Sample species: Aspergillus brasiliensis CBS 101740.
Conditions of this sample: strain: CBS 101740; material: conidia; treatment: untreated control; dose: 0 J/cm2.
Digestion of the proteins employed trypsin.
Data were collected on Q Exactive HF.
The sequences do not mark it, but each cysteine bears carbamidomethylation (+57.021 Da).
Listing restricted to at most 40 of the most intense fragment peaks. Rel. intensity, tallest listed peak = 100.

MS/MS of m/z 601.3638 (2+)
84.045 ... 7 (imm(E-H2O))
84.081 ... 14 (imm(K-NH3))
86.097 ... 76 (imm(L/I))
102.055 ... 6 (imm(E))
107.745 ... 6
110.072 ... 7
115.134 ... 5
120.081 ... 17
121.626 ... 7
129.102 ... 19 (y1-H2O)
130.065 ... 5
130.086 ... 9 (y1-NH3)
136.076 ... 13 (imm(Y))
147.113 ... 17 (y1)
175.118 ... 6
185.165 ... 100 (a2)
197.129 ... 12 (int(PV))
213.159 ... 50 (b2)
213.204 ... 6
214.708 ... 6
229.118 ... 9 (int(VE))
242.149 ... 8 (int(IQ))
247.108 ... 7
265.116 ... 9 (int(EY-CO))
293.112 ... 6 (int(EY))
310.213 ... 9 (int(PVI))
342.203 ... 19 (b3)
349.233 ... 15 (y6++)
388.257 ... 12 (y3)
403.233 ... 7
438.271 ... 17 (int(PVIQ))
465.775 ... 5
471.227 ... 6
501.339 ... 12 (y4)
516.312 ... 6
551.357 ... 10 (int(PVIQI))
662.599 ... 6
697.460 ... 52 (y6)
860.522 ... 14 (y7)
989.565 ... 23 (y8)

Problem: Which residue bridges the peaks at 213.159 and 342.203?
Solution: Delta = 129.044; match: glutamate (E) (residue mass 129.043).

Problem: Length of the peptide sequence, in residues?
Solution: Residues: 10.

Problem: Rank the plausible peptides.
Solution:
- LVEYPVIQIK (prob. 0.99)